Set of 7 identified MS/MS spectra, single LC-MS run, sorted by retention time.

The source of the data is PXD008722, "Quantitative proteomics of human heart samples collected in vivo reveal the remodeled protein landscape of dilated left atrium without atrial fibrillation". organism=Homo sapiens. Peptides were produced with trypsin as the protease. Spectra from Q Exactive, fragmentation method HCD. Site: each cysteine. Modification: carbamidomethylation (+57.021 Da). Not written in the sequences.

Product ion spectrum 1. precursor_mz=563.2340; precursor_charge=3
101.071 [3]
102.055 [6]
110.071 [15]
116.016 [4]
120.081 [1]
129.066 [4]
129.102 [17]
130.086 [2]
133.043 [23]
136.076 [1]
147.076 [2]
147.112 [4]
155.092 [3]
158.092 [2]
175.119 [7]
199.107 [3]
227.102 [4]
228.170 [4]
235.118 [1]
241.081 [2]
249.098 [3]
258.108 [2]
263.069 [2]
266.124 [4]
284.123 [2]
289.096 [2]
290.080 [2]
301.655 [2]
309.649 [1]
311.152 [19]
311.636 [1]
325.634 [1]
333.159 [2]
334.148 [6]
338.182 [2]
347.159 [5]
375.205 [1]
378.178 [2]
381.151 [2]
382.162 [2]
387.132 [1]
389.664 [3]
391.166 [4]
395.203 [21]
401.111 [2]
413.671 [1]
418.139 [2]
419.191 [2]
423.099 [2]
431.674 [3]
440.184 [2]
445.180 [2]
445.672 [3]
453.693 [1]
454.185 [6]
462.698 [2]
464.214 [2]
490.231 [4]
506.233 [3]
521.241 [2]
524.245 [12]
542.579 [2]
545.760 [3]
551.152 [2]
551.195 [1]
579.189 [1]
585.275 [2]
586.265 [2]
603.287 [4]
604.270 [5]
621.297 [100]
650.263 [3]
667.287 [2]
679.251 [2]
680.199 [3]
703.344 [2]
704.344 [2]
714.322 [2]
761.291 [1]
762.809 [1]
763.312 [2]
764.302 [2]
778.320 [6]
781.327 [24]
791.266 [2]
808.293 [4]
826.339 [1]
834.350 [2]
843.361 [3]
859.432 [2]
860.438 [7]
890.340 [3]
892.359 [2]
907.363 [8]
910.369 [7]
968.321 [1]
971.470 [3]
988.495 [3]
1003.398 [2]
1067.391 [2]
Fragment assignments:
ion	m/z
y1	175.119
y2	338.182
y3	395.203
y4	524.245
y5	621.297
y5++	311.152
y6	781.327
y6++	391.166
y7	910.369
b2	228.170
b3	375.205
b4	490.231
b5	650.263
b5++	325.634
b6	778.320
b6++	389.664
b7	907.363
b7++	454.185
b8	1067.391
y1-NH3	158.092
y3-NH3	378.178
y4-H2O	506.233
y5-H2O	603.287
y5-NH3	604.270
y6-H2O	763.312
y6-NH3	764.302
y6-H2O++	382.162
y7-H2O	892.359
b5-CH4SO	586.265
b6-CH4SO	714.322
b6-NH3	761.291
b6-NH3++	381.151
b7-CH4SO	843.361
b7-NH3	890.340
b7-H2O++	445.180
b7-NH3++	445.672
b8-CH4SO	1003.398
internal-PE-CO	199.107
internal-PE	227.102
internal-QE	258.108
internal-M[+15.9949]D	263.069
internal-PEG	284.123
internal-CQ	289.096
internal-EC	290.080
internal-ECP	387.132
internal-CQE	418.139
internal-M[+15.9949]DC	423.099
internal-KM[+15.9949]DC	551.195
immonium Q	101.071
immonium E	102.055
immonium C(cam)	133.043
immonium Y	136.076
Ranking:
1. VKM[+15.9949]DCQECPEGYR [98%]

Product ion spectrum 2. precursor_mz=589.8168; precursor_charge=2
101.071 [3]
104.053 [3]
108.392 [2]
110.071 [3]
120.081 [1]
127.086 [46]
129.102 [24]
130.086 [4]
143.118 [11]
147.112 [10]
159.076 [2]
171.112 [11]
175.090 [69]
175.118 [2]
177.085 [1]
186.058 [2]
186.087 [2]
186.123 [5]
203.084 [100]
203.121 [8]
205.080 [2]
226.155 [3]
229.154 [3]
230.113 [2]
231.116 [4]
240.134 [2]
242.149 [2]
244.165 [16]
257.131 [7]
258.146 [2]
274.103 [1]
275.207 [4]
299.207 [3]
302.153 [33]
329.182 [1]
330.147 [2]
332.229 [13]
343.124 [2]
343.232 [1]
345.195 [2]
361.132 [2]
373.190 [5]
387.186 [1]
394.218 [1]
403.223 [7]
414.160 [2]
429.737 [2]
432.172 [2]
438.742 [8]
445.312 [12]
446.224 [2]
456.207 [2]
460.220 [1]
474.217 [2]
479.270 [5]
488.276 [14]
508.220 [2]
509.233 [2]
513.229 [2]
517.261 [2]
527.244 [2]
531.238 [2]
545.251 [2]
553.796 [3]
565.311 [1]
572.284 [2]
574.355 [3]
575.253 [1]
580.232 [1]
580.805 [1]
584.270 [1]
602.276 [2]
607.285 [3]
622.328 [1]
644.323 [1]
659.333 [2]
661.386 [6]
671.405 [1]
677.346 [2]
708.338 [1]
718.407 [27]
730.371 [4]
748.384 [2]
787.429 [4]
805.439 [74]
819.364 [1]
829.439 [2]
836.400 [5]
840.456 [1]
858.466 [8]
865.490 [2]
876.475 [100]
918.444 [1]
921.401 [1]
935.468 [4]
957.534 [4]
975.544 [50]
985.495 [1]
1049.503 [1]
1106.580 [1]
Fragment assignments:
ion	m/z
y1	147.112
y2	275.207
y3	332.229
y4	445.312
y5	574.355
y6	661.386
y7	718.407
y8	805.439
y8++	403.223
y9	876.475
y9++	438.742
y10	975.544
y10++	488.276
y11	1106.580
y11++	553.796
b2	203.084
b3	302.153
b4	373.190
b5	460.220
y1-H2O	129.102
y1-NH3	130.086
y8-H2O	787.429
y8-H2O++	394.218
y9-H2O	858.466
y9-H2O++	429.737
y10-H2O	957.534
y10-H2O++	479.270
a2	175.090
a4	345.195
precursor-NH3++	580.805
internal-VA-CO	143.118
internal-AS	159.076
internal-VA	171.112
internal-GK	186.123
internal-MV-CO	203.121
internal-MV	231.116
internal-VAS-H2O	240.134
internal-VAS	258.146
internal-GSE	274.103
internal-LGK	299.207
internal-SGSE	361.132
internal-GSEL	387.186
immonium M	104.053
Ranking:
1. AMVASGSELGKK with an M+1 precursor [90%]

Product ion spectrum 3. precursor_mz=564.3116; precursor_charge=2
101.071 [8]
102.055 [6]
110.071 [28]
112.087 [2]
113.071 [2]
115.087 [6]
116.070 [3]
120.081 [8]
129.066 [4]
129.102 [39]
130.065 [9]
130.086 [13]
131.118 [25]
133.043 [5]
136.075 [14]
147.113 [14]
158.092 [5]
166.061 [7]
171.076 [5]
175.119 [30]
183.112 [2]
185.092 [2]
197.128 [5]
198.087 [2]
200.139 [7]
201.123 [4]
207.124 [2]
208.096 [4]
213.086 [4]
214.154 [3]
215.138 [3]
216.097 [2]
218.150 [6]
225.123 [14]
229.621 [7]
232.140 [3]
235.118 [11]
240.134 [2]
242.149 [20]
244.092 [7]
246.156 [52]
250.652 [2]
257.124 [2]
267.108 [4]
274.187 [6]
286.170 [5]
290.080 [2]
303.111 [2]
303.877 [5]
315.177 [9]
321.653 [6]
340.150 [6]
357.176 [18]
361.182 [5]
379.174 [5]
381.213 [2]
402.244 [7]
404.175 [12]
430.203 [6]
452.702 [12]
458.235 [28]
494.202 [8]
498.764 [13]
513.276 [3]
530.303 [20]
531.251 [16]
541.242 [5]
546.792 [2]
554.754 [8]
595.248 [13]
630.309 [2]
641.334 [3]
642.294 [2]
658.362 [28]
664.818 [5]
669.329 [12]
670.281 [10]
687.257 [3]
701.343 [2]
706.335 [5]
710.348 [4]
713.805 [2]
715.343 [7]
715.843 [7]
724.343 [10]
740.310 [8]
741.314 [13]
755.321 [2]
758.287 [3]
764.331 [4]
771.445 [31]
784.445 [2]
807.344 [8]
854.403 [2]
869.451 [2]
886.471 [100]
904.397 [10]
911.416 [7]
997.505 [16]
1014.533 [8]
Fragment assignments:
ion	m/z
y1	175.119
y2	274.187
y3	402.244
y4	530.303
y5	658.362
y6	771.445
y7	886.471
y8	1014.533
b2	242.149
b3	357.176
y1-NH3	158.092
y4-NH3	513.276
y5-NH3	641.334
y7-NH3	869.451
y8-NH3	997.505
y8-H2O++	498.764
b2-NH3	225.123
b3-NH3	340.150
a2	214.154
immonium Q	101.071
immonium R-NH3	112.087
Ranking:
1. LQDLQQQVR [99%]

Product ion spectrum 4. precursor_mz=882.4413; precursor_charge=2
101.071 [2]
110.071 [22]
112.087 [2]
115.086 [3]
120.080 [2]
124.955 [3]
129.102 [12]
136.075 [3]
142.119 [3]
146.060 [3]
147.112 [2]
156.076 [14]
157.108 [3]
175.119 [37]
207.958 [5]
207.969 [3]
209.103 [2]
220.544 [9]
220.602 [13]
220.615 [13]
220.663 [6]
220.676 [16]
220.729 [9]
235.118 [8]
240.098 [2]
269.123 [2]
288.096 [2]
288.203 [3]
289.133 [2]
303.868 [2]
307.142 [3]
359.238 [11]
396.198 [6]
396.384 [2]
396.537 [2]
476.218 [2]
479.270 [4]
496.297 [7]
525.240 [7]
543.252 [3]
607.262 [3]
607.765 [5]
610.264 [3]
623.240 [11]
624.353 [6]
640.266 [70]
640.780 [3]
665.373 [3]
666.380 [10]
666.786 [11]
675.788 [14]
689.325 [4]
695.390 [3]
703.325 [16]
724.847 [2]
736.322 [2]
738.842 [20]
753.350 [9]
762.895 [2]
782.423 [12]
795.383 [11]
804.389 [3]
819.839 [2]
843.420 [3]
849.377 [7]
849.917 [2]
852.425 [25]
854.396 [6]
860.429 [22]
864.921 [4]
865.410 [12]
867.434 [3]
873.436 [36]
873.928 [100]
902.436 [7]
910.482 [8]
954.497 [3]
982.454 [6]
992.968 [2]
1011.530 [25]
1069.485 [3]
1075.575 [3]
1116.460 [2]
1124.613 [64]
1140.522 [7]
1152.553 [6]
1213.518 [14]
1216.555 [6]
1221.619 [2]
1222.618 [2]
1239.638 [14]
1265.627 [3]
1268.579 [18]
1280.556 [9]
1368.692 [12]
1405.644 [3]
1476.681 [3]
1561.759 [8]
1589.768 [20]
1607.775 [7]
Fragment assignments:
ion	m/z
y1	175.119
y2	288.203
y3	359.238
y4	496.297
y5	624.353
y6	695.390
y7	782.423
y8	910.482
y9	1011.530
y10	1124.613
y11	1239.638
y12	1368.692
y13++	762.895
b2	240.098
b3	396.198
b4	525.240
b5	640.266
b6	753.350
b7	854.396
b8	982.454
b9	1069.485
b10	1140.522
b11	1268.579
b12	1405.644
b12++	703.325
b13	1476.681
b13++	738.842
b14	1589.768
b14++	795.383
y1-H2O	157.108
y4-NH3	479.270
y11-H2O	1221.619
y11-NH3	1222.618
b5-NH3	623.240
b6-NH3	736.322
a14	1561.759
precursor-H2O++	873.436
precursor-NH3++	873.928
internal-HA	209.103
immonium Q	101.071
immonium H	110.071
immonium R-NH3	112.087
Ranking:
1. [-17.0265]-QQREDITQSAQHALR [99%]

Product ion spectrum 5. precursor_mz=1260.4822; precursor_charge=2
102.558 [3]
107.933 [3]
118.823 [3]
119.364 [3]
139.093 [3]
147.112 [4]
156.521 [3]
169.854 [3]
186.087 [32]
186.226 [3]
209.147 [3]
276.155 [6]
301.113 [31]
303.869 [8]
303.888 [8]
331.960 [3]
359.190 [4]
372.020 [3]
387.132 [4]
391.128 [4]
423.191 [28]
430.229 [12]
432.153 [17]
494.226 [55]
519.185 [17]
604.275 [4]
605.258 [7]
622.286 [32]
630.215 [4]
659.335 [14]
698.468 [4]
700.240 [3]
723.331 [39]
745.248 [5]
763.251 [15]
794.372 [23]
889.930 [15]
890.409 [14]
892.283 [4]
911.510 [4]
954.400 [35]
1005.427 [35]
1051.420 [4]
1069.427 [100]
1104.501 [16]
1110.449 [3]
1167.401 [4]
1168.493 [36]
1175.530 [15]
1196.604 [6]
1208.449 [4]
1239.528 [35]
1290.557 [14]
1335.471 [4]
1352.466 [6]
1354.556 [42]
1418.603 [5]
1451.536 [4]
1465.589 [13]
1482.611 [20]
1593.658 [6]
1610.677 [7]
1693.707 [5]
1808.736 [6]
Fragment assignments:
ion	m/z
y1	147.112
y2	276.155
y3	423.191
y4	494.226
y5	622.286
y6	723.331
y7	794.372
y8	954.400
y9	1069.427
y10	1168.493
y11	1239.528
y12	1354.556
y13	1482.611
y14	1610.677
b2	186.087
b3	301.113
b4	432.153
b5	519.185
b7	763.251
b12	1352.466
b13	1451.536
y3-CH4SO	359.190
y4-CH4SO	430.229
y5-H2O	604.275
y5-NH3	605.258
y6-CH4SO	659.335
y9-CH4SO	1005.427
y9-H2O	1051.420
y10-CH4SO	1104.501
y11-CH4SO	1175.530
y12-CH4SO	1290.557
y13-NH3	1465.589
y14-NH3	1593.658
y15-CH4SO	1693.707
y16-CH4SO	1808.736
b6-H2O	630.215
b7-H2O	745.248
b8-H2O	892.283
internal-DM[+15.9949]Q	391.128
Ranking:
1. NADMSEDM[+15.9949]QQDAVDCATQAM[+15.9949]EK [99%]

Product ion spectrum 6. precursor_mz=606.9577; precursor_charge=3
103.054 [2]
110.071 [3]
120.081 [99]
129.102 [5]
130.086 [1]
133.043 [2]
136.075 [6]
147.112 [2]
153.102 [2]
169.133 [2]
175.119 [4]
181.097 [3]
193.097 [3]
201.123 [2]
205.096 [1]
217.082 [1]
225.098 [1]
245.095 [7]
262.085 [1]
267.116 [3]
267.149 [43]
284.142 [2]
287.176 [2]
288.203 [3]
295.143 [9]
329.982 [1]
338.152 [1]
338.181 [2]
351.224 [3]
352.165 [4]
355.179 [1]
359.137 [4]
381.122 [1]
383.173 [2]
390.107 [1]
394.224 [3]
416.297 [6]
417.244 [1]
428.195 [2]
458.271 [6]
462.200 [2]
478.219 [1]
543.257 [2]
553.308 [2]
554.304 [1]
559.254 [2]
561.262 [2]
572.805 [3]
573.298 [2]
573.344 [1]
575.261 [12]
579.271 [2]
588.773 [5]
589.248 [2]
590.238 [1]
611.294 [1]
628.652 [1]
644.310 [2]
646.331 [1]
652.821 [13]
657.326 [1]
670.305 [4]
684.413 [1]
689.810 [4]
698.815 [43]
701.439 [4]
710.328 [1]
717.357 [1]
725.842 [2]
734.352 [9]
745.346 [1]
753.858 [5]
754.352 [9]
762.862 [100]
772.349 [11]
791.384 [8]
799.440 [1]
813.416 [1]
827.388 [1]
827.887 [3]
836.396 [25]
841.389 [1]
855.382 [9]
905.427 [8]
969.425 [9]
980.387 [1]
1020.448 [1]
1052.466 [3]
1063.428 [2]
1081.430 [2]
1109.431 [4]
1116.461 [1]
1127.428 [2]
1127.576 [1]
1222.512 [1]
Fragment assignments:
ion	m/z
y1	147.112
y3	416.297
y5	701.439
y5++	351.224
y7++	458.271
y9++	572.805
y10++	652.821
y11++	734.352
y12++	762.862
y13++	836.396
b2	295.143
b3	352.165
y1-H2O	129.102
y1-NH3	130.086
y5-NH3	684.413
y6-NH3	799.440
y9-NH3	1127.576
y10-NH3++	644.310
y11-NH3++	725.842
y12-H2O++	753.858
y12-NH3++	754.352
y13-H2O++	827.388
a2	267.149
internal-FG	205.096
internal-GYC	381.122
internal-CND	390.107
immonium F	120.081
immonium C(cam)	133.043
immonium Y	136.075
Ranking:
1. FFGYCNDVDRELRK [99%]

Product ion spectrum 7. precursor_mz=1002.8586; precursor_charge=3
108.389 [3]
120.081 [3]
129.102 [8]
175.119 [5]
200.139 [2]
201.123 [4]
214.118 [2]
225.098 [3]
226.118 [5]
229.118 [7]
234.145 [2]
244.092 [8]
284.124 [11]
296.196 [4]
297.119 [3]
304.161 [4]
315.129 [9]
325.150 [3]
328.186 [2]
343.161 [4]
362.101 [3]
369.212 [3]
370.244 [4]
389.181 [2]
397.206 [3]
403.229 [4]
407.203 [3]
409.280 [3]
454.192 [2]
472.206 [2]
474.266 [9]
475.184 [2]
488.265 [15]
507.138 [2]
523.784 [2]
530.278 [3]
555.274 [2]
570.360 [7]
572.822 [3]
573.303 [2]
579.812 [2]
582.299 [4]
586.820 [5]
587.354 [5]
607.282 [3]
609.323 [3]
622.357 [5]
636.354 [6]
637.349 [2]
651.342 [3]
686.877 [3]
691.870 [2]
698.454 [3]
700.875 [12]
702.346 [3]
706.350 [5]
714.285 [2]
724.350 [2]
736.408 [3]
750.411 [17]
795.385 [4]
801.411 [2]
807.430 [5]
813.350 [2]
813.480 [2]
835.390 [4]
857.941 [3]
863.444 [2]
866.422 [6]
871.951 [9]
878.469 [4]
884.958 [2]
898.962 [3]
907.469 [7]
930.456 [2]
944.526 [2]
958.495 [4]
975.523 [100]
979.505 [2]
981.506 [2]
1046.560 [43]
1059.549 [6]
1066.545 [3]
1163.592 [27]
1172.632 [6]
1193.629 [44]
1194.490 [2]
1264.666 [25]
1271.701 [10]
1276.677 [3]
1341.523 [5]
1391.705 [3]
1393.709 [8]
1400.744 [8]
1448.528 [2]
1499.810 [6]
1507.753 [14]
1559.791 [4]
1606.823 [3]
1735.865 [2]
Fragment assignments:
ion	m/z
y1	175.119
y2	304.161
y3	403.229
y4	474.266
y5	587.354
y6	750.411
y7	878.469
y8	975.523
y8++	488.265
y9	1046.560
y9++	523.784
y10	1193.629
y11	1264.666
y12	1393.709
y13	1507.753
y14	1606.823
y15	1735.865
b2	200.139
b4	370.244
b6	570.360
b7	698.454
b8	813.480
b9	944.526
b10	1059.549
b10++	530.278
b11	1172.632
b11++	586.820
b12	1271.701
b12++	636.354
b13	1400.744
b13++	700.875
b14	1499.810
b15++	807.430
b16++	871.951
b17++	907.469
y8-NH3	958.495
b3-H2O++	120.081
b13-H2O++	691.870
b16-NH3++	863.444
b17-NH3++	898.962
internal-LS	201.123
internal-VN	214.118
internal-PQ	226.118
internal-DL	229.118
internal-NE	244.092
internal-NEA-H2O	297.119
internal-NEA	315.129
internal-EVN-H2O	325.150
internal-DLV	328.186
internal-EVN	343.161
internal-DMD	362.101
internal-PQY	389.181
internal-EVNE	472.206
internal-DMDL	475.184
internal-PQYLA	573.303
Ranking:
1. KAGLSLKDMDLVEVNEAFAPQYLAVER [99%]